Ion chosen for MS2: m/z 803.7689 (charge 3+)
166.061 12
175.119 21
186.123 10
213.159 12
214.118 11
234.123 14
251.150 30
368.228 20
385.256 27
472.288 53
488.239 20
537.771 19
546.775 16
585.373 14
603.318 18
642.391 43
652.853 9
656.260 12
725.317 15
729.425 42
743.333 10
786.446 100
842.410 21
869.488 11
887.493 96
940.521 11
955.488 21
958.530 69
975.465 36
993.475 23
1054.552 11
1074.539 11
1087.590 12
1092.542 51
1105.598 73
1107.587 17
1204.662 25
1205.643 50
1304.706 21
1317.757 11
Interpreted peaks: 175.119 [y1], 385.256 [y3], 472.288 [y4], 585.373 [y5], 642.391 [y6], 729.425 [y7], 786.446 [y8], 887.493 [y9], 958.530 [y10], 1105.598 [y11], 1204.662 [y12], 1317.757 [y13], 251.150 [b2], 993.475 [b9], 1092.542 [b10], 546.775 [b10^2], 603.318 [b11^2], 1304.706 [b12], 652.853 [b12^2], 368.228 [y3-NH3], 869.488 [y9-H2O], 940.521 [y10-H2O], 1087.590 [y11-H2O], 975.465 [b9-H2O], 488.239 [b9-H2O^2], 1074.539 [b10-H2O], 537.771 [b10-H2O^2], 213.159 [internal-VL]
Ranking:
1. IHPPENFGTVLVFATGSGISPIR (near certain, 99%)
Formula: C111H173N29O31 | Theoretical neutral mass: 2408.2852 Da | Share of listed intensity explained: 81% | Bond coverage: 14 of 22 | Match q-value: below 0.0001 | Protein match: FAD-binding FR-type domain-containing protein (LOC100796877, I1LEP0) | Position in protein: 164-186 | Measured neutral mass: 2408.285 Da | Residues the ladder does not order: I1-H2, P3-T9, P21-I22

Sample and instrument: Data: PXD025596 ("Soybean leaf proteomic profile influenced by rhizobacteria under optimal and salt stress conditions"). The origin of the sample is Glycine max. Recorded for this sample: material: leaf; setting: growth chamber, vermiculite; time: 28 days after planting. Proteins were cut into peptides with trypsin. Instrument of acquisition: Q Exactive HF.